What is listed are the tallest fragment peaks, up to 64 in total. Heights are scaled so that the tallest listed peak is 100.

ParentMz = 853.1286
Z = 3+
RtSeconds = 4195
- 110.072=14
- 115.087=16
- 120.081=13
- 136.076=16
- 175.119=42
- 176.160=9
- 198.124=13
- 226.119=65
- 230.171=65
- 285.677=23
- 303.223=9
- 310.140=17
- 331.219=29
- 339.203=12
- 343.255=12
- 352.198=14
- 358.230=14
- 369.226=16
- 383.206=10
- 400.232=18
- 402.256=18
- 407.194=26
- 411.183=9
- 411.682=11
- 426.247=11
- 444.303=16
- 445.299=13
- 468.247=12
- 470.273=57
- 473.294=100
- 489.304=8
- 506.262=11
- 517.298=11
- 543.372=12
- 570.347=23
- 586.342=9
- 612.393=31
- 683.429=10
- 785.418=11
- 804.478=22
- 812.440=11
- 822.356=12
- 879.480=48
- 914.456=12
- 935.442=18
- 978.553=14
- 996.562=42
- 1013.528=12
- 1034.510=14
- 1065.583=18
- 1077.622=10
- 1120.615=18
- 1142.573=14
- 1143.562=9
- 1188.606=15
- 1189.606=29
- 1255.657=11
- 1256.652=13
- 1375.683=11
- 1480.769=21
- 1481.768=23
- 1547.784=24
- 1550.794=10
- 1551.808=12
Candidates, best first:
1) (tmt)-ATAPPPDVVPQIEVETVDTPPR | 98%
Formula: C111[13C]4H186N27[15N]O37
Theoretical neutral mass: 2556.3638 Da
Precursor mass error: +0.1 ppm
Share of listed intensity explained: 48%
Bond coverage: 14 of 21
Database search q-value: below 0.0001
Protein's organism: Drosophila melanogaster
Assigned peaks: 175.119 y1 +R, 369.226 y3 +PP, 470.273 y4 +T, 785.418 y7 +TVD, 914.456 y8 +E, 1013.528 y9 +V, 1142.573 y10 +E, 1255.657 y11 +I, 1480.769 y13 +PQ, 402.256 b2 +(tmt)-AT, 473.294 b3 +A, 570.347 b4 +P, 879.480 b7 +PPD, 978.553 b8 +V, 1077.622 b9 +V, 352.198 y3-NH3, 445.299 a3, 310.140 int(PPD), 339.203 int(PQI), 407.194 int(PPPD), 468.247 int(PQIE), 506.262 int(PPPDV), 230.171 cleaved tag, 1256.652 y11 isotope, 1481.768 y13 isotope

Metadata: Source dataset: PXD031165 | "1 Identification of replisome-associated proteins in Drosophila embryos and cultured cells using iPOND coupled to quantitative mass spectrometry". Sample source (organism): Drosophila melanogaster. Experimental condition: extract: iPOND streptavidin pull-down of EdU-labelled nascent chromatin; multiplexed conditions: EdU pulse and thymidine chase replicates. Digestion enzyme: trypsin. Peptide fragmentation: HCD.